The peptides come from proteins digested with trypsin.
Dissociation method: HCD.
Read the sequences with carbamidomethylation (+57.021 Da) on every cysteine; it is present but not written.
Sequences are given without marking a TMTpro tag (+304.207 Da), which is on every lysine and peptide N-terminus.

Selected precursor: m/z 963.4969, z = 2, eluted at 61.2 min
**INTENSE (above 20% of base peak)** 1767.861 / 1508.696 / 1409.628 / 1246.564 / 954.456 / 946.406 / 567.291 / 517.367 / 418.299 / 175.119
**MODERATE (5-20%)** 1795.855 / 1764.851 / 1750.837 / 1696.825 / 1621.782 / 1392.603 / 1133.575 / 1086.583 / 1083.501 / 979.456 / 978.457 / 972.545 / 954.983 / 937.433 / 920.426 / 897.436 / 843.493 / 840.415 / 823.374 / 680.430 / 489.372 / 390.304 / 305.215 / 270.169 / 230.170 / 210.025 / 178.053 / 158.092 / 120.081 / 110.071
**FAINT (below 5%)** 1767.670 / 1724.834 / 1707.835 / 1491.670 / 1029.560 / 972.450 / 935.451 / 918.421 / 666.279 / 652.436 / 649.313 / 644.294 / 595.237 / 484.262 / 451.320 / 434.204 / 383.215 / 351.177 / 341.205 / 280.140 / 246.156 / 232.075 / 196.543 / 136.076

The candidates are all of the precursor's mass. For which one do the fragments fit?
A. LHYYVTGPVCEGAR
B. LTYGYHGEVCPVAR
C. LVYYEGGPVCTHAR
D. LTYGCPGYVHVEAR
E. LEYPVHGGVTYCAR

C (LVYYEGGPVCTHAR).

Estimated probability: 99%
Peak assignments:
mz,ion
418.299,b(1)
1409.628,y(12)
1508.696,y(13)
954.456,y(9)
517.367,b(2)
1246.564,y(11)
175.119,y(1)
680.430,b(3)
1083.501,y(10)
390.304,a(1)
305.215,intact tag
110.071,H immonium
954.983,p-NH3^2
972.545,b(5)
843.493,b(4)
897.436,y(8)
840.415,y(7)
1086.583,b(7)
937.433,y(9)-NH3
489.372,a(2)
1392.603,y(12)-NH3
158.092,y(1)-NH3
644.294,y(5)
383.215,y(3)
652.436,a(3)
1029.560,b(6)
1491.670,y(13)-NH3
246.156,y(2)
136.076,Y immonium
484.262,y(4)